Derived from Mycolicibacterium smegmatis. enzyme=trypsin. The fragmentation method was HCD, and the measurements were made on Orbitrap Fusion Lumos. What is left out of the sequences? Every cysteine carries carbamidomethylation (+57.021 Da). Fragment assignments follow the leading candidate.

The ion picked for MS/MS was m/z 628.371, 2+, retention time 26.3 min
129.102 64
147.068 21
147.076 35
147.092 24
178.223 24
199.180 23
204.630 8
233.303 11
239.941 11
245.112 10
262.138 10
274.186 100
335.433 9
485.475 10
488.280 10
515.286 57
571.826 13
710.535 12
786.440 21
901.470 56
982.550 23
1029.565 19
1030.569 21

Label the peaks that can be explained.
{"274.186": "y2", "488.280": "y4", "786.440": "y7", "901.470": "y8", "1029.565": "y9", "515.286": "y9++", "571.826": "y10++", "982.550": "b9", "199.180": "a2", "1030.569": "y9 13C"}

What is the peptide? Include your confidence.
LLKDGQIVDVR - 0.99

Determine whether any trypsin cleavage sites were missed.
1 left uncut: after K3.

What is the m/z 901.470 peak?
m/z 901.470, ion y8, the last 8 residues (DGQIVDVR), charge 1+.

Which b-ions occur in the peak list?
b9.

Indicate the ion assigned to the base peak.
At m/z 274.186 the ion is y2, which denotes the last 2 residues (VR), charge 1+.